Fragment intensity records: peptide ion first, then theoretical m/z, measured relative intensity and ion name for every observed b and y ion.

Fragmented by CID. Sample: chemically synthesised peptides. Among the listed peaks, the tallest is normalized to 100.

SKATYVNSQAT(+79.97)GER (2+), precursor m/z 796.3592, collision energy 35
BEGIN PEAKS
287.1714 (13) (b3+)
304.1616 (5) (y2+)
361.1830 (98) (y3+)
382.7005 (1) (b7++)
388.2191 (17) (b4+)
414.6660 (3) (y7++)
471.6875 (3) (y8++)
521.2217 (1) (y9++)
542.1970 (9) (y4+)
551.2824 (56) (b5+)
602.7534 (6) (y10++)
613.2341 (16) (y5+)
616.2714 (2) (b11++)
644.7821 (6) (b12++)
650.3508 (78) (b6+)
653.2772 (3) (y11++)
688.7957 (7) (y12++)
709.3034 (4) (b13++)
752.8432 (11) (y13++)
764.3937 (66) (b7+)
828.3248 (43) (y7+)
851.4258 (13) (b8+)
942.3677 (100) (y8+)
979.4843 (27) (b9+)
1041.4360 (80) (y9+)
1050.5215 (25) (b10+)
1204.4994 (46) (y10+)
1231.5354 (14) (b11+)
1288.5569 (5) (b12+)
1305.5471 (39) (y11+)
1376.5842 (45) (y12+)
1417.5995 (19) (b13+)
END PEAKS

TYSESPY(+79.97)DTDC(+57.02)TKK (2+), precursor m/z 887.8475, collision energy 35
BEGIN PEAKS
265.1183 (3) (b2+)
352.1503 (2) (b3+)
376.2554 (1) (y3+)
481.1929 (4) (b4+)
536.2861 (18) (y4+)
568.2249 (5) (b5+)
604.2387 (35) (y9++)
647.7547 (38) (y10++)
651.3130 (6) (y5+)
665.2777 (1) (b6+)
712.2760 (4) (y11++)
752.3607 (32) (y6+)
755.7920 (72) (y12++)
814.7947 (1) (b13++)
837.3237 (4) (y13++)
867.3876 (8) (y7+)
908.3074 (1) (b7+)
1023.3343 (11) (b8+)
1110.4174 (7) (y8+)
1124.3820 (2) (b9+)
1207.4701 (100) (y9+)
1239.4089 (6) (b10+)
1294.5021 (48) (y10+)
1399.4396 (1) (b11+)
1423.5447 (3) (y11+)
1500.4873 (1) (b12+)
1510.5768 (8) (y12+)
1628.5822 (3) (b13+)
END PEAKS

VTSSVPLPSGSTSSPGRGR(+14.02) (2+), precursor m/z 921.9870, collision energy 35
BEGIN PEAKS
375.1874 (8) (b4+)
459.2786 (3) (y4+)
459.7412 (1) (y9++)
474.2558 (4) (b5+)
488.2520 (3) (y10++)
531.7679 (3) (y11++)
556.3314 (24) (y5+)
571.3086 (22) (b6+)
580.2944 (36) (y12++)
636.8364 (3) (y13++)
643.3634 (9) (y6+)
684.3926 (3) (b7+)
685.3628 (100) (y14++)
730.3954 (6) (y7+)
734.8970 (28) (y15++)
778.4130 (13) (y16++)
781.4454 (1) (b8+)
799.4127 (2) (b17++)
821.9290 (24) (y17++)
827.9234 (2) (b18++)
831.4431 (5) (y8+)
868.4775 (4) (b9+)
872.4528 (9) (y18++)
975.4966 (7) (y10+)
1062.5287 (4) (y11+)
1113.5786 (1) (b12+)
1159.5814 (39) (y12+)
1200.6107 (3) (b13+)
1272.6655 (4) (y13+)
1287.6427 (3) (b14+)
1369.7183 (58) (y14+)
1468.7866 (3) (y15+)
1597.8180 (4) (b17+)
1642.8507 (1) (y17+)
1654.8395 (6) (b18+)
END PEAKS

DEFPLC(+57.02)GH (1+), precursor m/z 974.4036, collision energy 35
BEGIN PEAKS
373.1289 (13) (y3+)
392.1452 (3) (b3+)
486.2129 (11) (y4+)
583.2657 (100) (y5+)
602.2820 (2) (b5+)
730.3341 (49) (y6+)
762.3127 (11) (b6+)
819.3342 (12) (b7+)
859.3767 (23) (y7+)
END PEAKS

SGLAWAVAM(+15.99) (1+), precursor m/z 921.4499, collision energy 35
BEGIN PEAKS
329.1819 (2) (b4+)
336.1588 (2) (y3+)
407.1959 (10) (y4+)
515.2612 (8) (b5+)
586.2984 (37) (b6+)
593.2752 (18) (y5+)
664.3123 (5) (y6+)
685.3668 (100) (b7+)
756.4039 (71) (b8+)
777.3964 (2) (y7+)
834.4178 (2) (y8+)
END PEAKS

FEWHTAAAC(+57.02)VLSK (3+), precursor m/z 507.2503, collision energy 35
BEGIN PEAKS
234.1448 (4) (y2+)
277.1183 (22) (b2+)
300.6319 (1) (b4++)
303.6676 (7) (y5++)
339.1862 (6) (y6++)
347.2289 (6) (y3+)
351.1557 (6) (b5++)
374.7047 (4) (y7++)
386.6743 (9) (b6++)
410.2233 (2) (y8++)
422.1928 (11) (b7++)
446.2973 (11) (y4+)
457.7114 (10) (b8++)
463.1976 (10) (b3+)
529.2766 (5) (y10++)
537.7267 (5) (b9++)
587.2609 (5) (b10++)
600.2565 (31) (b4+)
606.3279 (13) (y5+)
622.3162 (100) (y11++)
643.8030 (7) (b11++)
677.3651 (25) (y6+)
687.3190 (23) (b12++)
701.3042 (15) (b5+)
748.4022 (17) (y7+)
772.3413 (3) (b6+)
819.4393 (4) (y8+)
843.3784 (4) (b7+)
914.4155 (2) (b8+)
920.4870 (6) (y9+)
END PEAKS

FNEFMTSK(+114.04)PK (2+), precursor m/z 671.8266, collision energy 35
BEGIN PEAKS
244.1656 (38) (y2+)
262.1186 (33) (b2+)
337.6952 (1) (y5++)
391.1612 (51) (b3+)
403.2155 (5) (y6++)
486.3035 (52) (y3+)
538.2296 (31) (b4+)
541.2710 (17) (y8++)
550.2475 (5) (b8++)
573.3355 (64) (y4+)
598.2924 (24) (y9++)
674.3832 (1) (y5+)
770.3178 (13) (b6+)
805.4236 (100) (y6+)
857.3498 (7) (b7+)
952.4921 (93) (y7+)
1081.5347 (54) (y8+)
1099.4877 (50) (b8+)
1195.5776 (7) (y9+)
1196.5405 (12) (b9+)
END PEAKS

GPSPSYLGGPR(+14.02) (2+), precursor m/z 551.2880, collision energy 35
BEGIN PEAKS
189.1346 (11) (y1+)
242.1135 (20) (b3+)
286.1874 (13) (y2+)
339.1663 (4) (b4+)
343.2088 (11) (y3+)
382.2085 (1) (y7++)
400.2303 (37) (y4+)
426.1983 (6) (b5+)
430.7349 (100) (y8++)
474.2509 (34) (y9++)
513.3143 (26) (y5+)
522.7773 (19) (y10++)
589.2617 (10) (b6+)
676.3777 (12) (y6+)
702.3457 (16) (b7+)
759.3672 (9) (b8+)
763.4097 (8) (y7+)
816.3887 (12) (b9+)
860.4625 (67) (y8+)
913.4414 (6) (b10+)
947.4945 (18) (y9+)
END PEAKS

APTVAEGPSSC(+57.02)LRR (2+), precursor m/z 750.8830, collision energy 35
BEGIN PEAKS
270.1448 (6) (b3+)
331.2201 (4) (y2+)
369.2133 (12) (b4+)
438.2294 (10) (y7++)
440.2504 (15) (b5+)
444.3041 (6) (y3+)
466.7402 (100) (y8++)
531.2615 (8) (y9++)
566.7800 (19) (y10++)
569.2930 (73) (b6+)
604.3348 (15) (y4+)
616.3142 (10) (y11++)
626.3144 (33) (b7+)
663.8271 (6) (b13++)
666.8381 (50) (y12++)
691.3668 (6) (y5+)
715.3644 (27) (y13++)
723.3672 (25) (b8+)
778.3988 (2) (y6+)
810.3992 (2) (b9+)
875.4516 (6) (y7+)
897.4312 (4) (b10+)
932.4731 (79) (y8+)
1061.5156 (8) (y9+)
1132.5527 (8) (y10+)
1170.5459 (4) (b12+)
1326.6471 (35) (b13+)
END PEAKS

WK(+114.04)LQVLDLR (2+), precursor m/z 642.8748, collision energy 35
BEGIN PEAKS
288.2030 (65) (y2+)
372.2242 (4) (y6++)
385.2214 (2) (b5++)
403.2299 (11) (y3+)
428.7662 (5) (y7++)
429.2245 (28) (b2+)
499.2769 (7) (b7++)
516.3140 (22) (y4+)
542.3085 (18) (b3+)
549.8351 (10) (y8++)
555.8190 (12) (b8++)
615.3824 (40) (y5+)
670.3671 (9) (b4+)
743.4410 (30) (y6+)
769.4355 (18) (b5+)
856.5251 (100) (y7+)
882.5196 (8) (b6+)
997.5466 (50) (b7+)
1098.6630 (3) (y8+)
1110.6306 (6) (b8+)
END PEAKS